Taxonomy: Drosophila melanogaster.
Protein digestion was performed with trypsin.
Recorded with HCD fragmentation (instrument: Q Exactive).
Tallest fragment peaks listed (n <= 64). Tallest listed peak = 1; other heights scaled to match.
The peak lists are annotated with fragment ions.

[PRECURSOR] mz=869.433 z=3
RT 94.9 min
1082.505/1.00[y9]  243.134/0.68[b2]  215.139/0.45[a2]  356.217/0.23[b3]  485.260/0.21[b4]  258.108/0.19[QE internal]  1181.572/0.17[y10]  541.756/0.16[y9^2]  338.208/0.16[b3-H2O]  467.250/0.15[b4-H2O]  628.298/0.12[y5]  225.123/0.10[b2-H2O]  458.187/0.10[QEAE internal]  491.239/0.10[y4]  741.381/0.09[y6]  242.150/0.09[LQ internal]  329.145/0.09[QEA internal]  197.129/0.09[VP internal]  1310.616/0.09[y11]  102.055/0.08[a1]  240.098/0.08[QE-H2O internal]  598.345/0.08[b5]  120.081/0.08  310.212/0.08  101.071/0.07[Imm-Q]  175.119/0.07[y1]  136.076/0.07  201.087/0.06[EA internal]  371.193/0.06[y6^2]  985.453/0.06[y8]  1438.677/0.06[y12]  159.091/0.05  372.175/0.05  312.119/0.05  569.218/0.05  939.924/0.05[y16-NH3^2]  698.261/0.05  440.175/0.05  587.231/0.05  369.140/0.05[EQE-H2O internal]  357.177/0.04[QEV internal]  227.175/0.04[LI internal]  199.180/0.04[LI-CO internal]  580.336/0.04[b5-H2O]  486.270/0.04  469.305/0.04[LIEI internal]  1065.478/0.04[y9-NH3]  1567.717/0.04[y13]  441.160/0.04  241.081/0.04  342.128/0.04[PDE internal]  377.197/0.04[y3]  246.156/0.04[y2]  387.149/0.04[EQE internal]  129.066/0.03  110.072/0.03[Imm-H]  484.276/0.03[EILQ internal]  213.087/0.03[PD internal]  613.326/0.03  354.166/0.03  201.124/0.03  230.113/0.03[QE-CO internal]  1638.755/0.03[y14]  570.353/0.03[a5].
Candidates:
- ELIEILQEAEQEVPDELHNMAR	99%
Chemical formula: C111H180N30O40S; Theoretical neutral mass: 2605.2694 Da; Matched intensity: 87%; Bond coverage: 17 of 21; Stretches of unproven order: E1-L2, L6-E8, D15-E16